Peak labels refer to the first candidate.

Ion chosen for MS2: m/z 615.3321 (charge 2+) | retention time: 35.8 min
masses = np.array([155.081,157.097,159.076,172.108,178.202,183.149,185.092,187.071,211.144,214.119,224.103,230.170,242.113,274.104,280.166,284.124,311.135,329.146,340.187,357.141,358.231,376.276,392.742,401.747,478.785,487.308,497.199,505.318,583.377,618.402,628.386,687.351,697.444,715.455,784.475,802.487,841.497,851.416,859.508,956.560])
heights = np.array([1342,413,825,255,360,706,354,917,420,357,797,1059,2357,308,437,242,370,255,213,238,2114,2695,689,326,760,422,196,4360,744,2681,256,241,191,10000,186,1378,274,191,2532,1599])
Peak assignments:
  155.08 PG internal
  157.10 SP-CO internal
  159.08 a2
  183.15 PL-CO internal
  185.09 SP internal
  187.07 b2
  211.14 PL internal
  224.10 SPG-H2O internal
  230.17 whole tag
  242.11 SPG internal
  274.10 b3
  329.15 SPGS internal
  340.19 PLE internal
  376.28 y1
  392.74 y5-H2O(2+)
  401.75 y5(2+)
  478.79 y7(2+)
  487.31 y2-H2O
  497.20 b6-H2O
  505.32 y2
  618.40 y3
  697.44 y4-H2O
  715.46 y4
  784.48 y5-H2O
  802.49 y5
  841.50 y6-H2O
  859.51 y6
  956.56 y7
First choice: DASPGSPLEK(tmt)
Match confidence: almost certain
Other possibilities: n/a
Mods: a TMT 6/10/11-plex tag on K10
Calculated mass: 1228.6502 Da
Mass error: -0.5 ppm
Backbone bonds with an ion: 8 of 9
Measured neutral mass: 1228.650 Da
Residues whose order the peaks leave open: D1-A2

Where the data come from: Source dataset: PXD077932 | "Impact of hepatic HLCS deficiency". Biological source: Mus musculus. Sample conditions: run type: fraction series; material: liver; genotype: Hlcs floxed; time: 24 h fasted; tmt mix: eGFP-injected control and iCre-injected Hlcs liver knockout; fraction: 9. Peptides were generated by digestion with trypsin. Fragmentation: HCD; instrument: Orbitrap Fusion Lumos.